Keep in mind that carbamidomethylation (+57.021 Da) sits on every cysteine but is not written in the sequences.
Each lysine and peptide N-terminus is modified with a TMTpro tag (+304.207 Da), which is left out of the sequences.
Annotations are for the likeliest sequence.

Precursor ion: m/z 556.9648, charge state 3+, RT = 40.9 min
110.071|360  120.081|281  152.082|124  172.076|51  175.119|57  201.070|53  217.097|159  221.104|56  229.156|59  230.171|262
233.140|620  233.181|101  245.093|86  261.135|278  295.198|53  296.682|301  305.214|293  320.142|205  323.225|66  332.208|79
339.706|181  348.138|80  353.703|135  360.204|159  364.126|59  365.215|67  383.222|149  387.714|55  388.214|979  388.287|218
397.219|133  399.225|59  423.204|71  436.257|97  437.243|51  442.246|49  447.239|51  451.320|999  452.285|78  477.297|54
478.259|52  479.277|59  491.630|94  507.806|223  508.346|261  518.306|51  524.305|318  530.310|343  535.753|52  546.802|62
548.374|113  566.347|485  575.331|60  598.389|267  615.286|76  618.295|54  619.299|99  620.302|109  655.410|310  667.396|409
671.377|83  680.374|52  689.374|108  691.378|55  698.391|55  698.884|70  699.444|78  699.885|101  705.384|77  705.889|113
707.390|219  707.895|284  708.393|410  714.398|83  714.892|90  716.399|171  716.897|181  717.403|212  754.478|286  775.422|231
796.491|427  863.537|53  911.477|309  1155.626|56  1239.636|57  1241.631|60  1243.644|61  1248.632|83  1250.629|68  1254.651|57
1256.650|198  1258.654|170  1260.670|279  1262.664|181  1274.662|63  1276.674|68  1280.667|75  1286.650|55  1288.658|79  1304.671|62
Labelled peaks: [(451.320, "y1 +K"), (598.389, "y2 +F"), (796.491, "y4 +PT"), (436.257, "b1 +M"), (296.682, "b2(2+) +R"), (353.703, "b3(2+) +N"), (575.331, "b2-17"), (689.374, "b3-17"), (775.422, "b4-98"), (388.214, "b4-98(2+)"), (524.305, "parent-98(3+)"), (120.081, "immonium F"), (305.214, "tag ion")]
Possible sequences:
#1 MRNS[Phospho]PTFK 0.99
PTMs: phosphorylation on S4
Elemental formula: C58[13C]14H120N15[15N]4O21PS
Calculated monoisotopic mass: 1667.8716 Da
Precursor mass error: +0.6 ppm
Matched intensity: 28%
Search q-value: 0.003
Cleavage: one end was not made by the enzyme

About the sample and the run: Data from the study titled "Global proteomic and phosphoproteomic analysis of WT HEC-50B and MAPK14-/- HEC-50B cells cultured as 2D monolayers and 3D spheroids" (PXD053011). The sample was sourced from Homo sapiens. Conditions of this sample: strain: HEC-50B; material: cells; time: 12 days culture; extract: phosphopeptides (Fe-NTA enrichment); mixed conditions: wild type and MAPK14 knockout, 2D monolayer and 3D spheroid; fraction: 4. The proteins were cleaved with trypsin. Spectra were recorded on Orbitrap Exploris 480 using HCD fragmentation.